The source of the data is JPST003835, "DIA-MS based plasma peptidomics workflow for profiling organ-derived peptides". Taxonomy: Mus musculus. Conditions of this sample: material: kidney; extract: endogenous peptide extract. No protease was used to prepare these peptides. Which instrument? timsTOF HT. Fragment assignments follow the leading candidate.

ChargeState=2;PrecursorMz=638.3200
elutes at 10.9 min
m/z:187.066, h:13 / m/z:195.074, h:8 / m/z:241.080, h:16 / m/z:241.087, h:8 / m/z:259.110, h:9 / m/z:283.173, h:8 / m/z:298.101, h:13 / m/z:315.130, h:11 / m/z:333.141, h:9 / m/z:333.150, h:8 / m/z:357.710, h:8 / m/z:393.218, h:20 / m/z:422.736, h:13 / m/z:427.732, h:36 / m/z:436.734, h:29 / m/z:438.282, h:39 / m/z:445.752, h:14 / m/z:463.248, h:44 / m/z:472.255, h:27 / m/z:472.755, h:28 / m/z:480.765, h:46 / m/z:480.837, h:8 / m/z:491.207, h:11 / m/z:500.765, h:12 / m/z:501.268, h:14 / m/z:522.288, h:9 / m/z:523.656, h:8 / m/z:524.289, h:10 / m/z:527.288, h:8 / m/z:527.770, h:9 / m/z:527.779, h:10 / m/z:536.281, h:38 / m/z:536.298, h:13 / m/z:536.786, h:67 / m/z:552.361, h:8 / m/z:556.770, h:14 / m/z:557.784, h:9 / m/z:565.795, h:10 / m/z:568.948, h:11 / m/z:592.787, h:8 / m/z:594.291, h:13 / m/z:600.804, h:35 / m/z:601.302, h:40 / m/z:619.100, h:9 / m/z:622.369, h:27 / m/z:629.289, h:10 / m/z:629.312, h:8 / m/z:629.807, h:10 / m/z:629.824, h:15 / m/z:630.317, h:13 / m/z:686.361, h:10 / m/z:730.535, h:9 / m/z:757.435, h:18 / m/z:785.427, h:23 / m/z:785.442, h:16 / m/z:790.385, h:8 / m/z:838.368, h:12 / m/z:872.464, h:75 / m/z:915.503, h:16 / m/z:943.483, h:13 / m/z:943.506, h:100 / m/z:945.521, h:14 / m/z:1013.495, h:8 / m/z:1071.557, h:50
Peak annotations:
* 315.13 = y3-H2O
* 333.14 = y3
* 393.22 = b7++
* 427.73 = b8-H2O++
* 436.73 = b8++
* 438.28 = b4
* 463.25 = b9-H2O++
* 472.26 = b9++
* 472.76 = b9++ isotope
* 491.21 = y5
* 527.77 = b10-NH3++
* 536.28 = b10++
* 594.29 = y11-NH3++
* 600.80 = b11++
* 601.30 = b11++ isotope
* 622.37 = b6
* 629.31 = prec-H2O++
* 629.81 = prec-NH3++
* 757.44 = a7
* 785.43 = b7
* 838.37 = y8
* 872.46 = b8
* 915.50 = a9
* 943.51 = b9
* 1071.56 = b10
Suggested sequence: APIRPSYSAQEG, 0.99
Formula: C55H86N16O19; Monoisotopic mass: 1274.6255 Da; Backbone bonds with an ion: 7 of 11; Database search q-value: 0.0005; Protein match: Tensin-1 (Tns1, E9Q0S6); Residues: 747-758; Species: Mus musculus